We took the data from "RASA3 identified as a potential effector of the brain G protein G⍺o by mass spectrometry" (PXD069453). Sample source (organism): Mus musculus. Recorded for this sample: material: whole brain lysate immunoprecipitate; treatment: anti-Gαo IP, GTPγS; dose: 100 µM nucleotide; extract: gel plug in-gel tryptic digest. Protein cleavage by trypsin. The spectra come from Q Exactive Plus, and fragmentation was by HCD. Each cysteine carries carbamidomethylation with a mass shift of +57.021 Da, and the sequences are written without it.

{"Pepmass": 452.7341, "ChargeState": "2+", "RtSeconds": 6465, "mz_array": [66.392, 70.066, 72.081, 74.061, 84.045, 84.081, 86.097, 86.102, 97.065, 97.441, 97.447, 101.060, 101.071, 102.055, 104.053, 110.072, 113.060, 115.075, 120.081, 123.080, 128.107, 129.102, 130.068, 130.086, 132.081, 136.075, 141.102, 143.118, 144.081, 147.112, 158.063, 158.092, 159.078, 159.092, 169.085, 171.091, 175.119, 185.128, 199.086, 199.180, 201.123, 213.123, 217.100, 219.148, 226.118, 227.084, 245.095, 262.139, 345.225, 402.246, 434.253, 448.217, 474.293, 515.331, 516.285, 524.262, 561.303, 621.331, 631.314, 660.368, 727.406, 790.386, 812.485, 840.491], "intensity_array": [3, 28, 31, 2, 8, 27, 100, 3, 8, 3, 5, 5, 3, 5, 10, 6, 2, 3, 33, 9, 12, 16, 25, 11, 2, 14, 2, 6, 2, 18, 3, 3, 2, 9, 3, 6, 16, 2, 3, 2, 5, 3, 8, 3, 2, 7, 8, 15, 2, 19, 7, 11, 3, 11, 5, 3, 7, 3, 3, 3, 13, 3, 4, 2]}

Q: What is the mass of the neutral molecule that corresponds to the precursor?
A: Neutral mass: 903.454 Da; formula: (m/z − 1.00728) × 2.

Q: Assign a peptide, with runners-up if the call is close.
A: [+26.0157]-MSVIWDK
Match confidence: 90%

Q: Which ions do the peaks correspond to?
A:
- 147.112: y1 +K
- 262.139: y2 +D
- 448.217: y3 +W
- 561.303: y4 +I
- 660.368: y5 +V
- 158.063: b1 +[+26.0157]-M
- 245.095: b2 +S
- 129.102: y1-H2O
- 130.086: y1-NH3
- 227.084: b2-H2O
- 130.068: a1
- 217.100: a2
- 72.081: immonium V
- 84.081: immonium K-NH3
- 86.097: immonium L/I
- 104.053: immonium M
- 159.092: immonium W

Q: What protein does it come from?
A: Dihydropyrimidinase-related protein 2 (Dpysl2, O08553), residues 362 to 368; number of other genes with the same peptide: 1.

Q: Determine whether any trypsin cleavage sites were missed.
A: None present.